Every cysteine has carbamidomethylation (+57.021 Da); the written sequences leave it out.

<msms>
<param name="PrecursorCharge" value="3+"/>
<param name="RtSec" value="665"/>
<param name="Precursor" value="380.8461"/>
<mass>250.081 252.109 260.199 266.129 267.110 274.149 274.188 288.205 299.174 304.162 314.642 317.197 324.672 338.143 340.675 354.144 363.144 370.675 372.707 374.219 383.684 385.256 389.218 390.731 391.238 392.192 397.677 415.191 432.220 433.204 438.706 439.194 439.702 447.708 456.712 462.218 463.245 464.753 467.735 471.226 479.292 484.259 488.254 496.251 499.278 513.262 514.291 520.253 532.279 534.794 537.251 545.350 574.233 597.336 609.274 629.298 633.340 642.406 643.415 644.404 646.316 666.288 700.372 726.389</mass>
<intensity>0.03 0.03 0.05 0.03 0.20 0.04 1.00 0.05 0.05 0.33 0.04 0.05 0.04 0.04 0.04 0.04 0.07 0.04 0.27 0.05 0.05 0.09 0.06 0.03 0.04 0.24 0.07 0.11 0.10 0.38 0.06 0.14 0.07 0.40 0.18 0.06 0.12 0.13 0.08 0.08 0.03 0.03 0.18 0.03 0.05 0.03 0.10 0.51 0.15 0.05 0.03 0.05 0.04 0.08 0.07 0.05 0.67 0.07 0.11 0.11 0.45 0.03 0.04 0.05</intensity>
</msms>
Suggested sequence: DLEHNVEER (prob. 99%)
Molecular formula: C46H73N15O19; Mass error: -3.7 ppm; Share of listed intensity explained: 30%; Backbone bonds with an ion: 7 of 8; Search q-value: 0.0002; From protein: Phasin family protein (MXAN_3080, Q1D7U0); Organism: Myxococcus xanthus
Peak identities: y5+ at 646.316 | y7-H2O++ at 447.708 | y3+ at 433.204 | y2+ at 304.162 | y6++ at 392.192 | y7++ at 456.712 | y4+ at 532.279 | y3-H2O+ at 415.191 | y6-NH3++ at 383.684 | y5-NH3+ at 629.298 | y8++ at 513.262

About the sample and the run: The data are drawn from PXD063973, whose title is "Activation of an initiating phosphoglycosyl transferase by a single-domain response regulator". Sample organism: Myxococcus xanthus DK 1622. Cells grown exponentially in 1% CTT broth; whole-cell SLS lysis, trypsin digest and DIA, or biotin labelling, streptavidin pull-down and on-bead digest with DDA; nanoLC C18, Orbitrap Exploris 480, HCD. Experimental condition: strain: DK1622 background; material: cells. Protease for the digest: trypsin. MS/MS on Orbitrap Exploris 480, fragmentation by HCD.